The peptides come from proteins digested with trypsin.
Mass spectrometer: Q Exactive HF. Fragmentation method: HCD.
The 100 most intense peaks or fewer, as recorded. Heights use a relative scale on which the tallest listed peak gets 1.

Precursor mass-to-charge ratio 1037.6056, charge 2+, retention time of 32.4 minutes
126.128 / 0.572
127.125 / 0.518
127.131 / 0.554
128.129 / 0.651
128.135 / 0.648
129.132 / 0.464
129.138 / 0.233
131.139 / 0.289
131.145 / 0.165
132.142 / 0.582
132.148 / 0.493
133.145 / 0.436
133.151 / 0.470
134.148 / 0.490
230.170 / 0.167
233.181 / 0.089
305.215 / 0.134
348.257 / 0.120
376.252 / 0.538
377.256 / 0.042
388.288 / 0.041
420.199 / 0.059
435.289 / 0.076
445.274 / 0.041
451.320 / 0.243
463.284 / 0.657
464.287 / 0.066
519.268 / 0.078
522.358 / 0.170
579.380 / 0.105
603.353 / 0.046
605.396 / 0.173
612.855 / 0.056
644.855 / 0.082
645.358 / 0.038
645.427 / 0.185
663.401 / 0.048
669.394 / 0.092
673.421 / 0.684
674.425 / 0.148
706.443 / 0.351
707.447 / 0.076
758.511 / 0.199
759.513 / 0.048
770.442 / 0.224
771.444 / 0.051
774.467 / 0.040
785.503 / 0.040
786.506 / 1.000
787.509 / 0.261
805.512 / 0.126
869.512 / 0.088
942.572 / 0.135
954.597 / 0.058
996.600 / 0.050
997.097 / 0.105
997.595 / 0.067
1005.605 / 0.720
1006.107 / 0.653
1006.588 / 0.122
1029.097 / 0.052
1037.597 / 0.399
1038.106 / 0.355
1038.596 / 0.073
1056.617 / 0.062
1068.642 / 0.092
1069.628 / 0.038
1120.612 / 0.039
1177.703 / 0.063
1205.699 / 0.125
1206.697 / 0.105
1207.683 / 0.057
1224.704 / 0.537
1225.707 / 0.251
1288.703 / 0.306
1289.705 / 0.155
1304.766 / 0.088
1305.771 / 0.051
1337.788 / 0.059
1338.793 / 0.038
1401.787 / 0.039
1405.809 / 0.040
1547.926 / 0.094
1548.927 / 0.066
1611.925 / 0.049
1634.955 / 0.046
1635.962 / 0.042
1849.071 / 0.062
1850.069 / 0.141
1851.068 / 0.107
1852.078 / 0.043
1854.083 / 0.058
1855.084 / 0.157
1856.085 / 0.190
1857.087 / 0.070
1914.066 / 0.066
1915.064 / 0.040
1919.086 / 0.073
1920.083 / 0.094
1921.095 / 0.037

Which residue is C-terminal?
Residue: lysine (K).

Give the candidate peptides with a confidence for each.
* (tmtpro)-ASPLLPANHVTM(ox)AK(tmtpro) (confidence 99%)

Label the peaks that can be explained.
786.51 b5, 1005.61 p-CH4SO++, 673.42 b4, 463.28 b2, 1006.11 p-CH4SO++ isotope, 128.13 tag reporter, 128.14 tag reporter, 132.14 tag reporter, 126.13 tag reporter, 127.13 tag reporter, 376.25 b1, 1224.70 y9-CH4SO, 127.13 tag reporter, 132.15 tag reporter, 134.15 tag reporter, 133.15 tag reporter, 129.13 tag reporter, 133.15 tag reporter, 706.44 y4-CH4SO, 1288.70 y9, 131.14 tag reporter, 787.51 b5 isotope, 1225.71 y9-CH4SO isotope, 451.32 y1, 129.14 tag reporter, 770.44 y4, 758.51 a5, 645.43 a4, 605.40 y3-CH4SO, 522.36 y2, 131.15 tag reporter, 1289.71 y9 isotope, 674.43 b4 isotope, 942.57 y6-CH4SO, 305.22 cleaved tag, 805.51 y5-CH4SO, 1205.70 b9, 348.26 a1, 1206.70 b9 isotope, 1547.93 y12-CH4SO, 1068.64 b8, 669.39 y3, 1304.77 b10, 869.51 y5, 644.86 y9++, 519.27 internal PANHV, 707.45 y4-CH4SO isotope, 435.29 a2, 464.29 b2 isotope, 1548.93 y12-CH4SO isotope, 1177.70 a9, 1056.62 y7-CH4SO, 1337.79 y10-CH4SO, 420.20 internal PANH, 954.60 b7, 612.86 y9-CH4SO++, 1029.10 p-NH3++, 1305.77 b10 isotope, 771.44 y4 isotope, 1611.93 y12, 759.51 a5 isotope, 603.35 b9++, 1634.96 y13-CH4SO, 377.26 b1 isotope, 1635.96 y13-CH4SO isotope, 445.27 b2-H2O, 1405.81 b11, 1120.61 y7, 1401.79 y10, 1338.79 y10-CH4SO isotope, 645.36 y9++ isotope

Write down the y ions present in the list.
y1, y2, y3, y4, y5, y7, y9, y10 and y12.

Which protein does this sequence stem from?
Isoleucine--tRNA ligase, mitochondrial (IARS2, Q9NSE4), residues 373 to 386.

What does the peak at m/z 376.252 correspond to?
The peak at m/z 376.252 comes from b1, that is, the first residue (A), charge 1+.

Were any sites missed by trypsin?
Zero.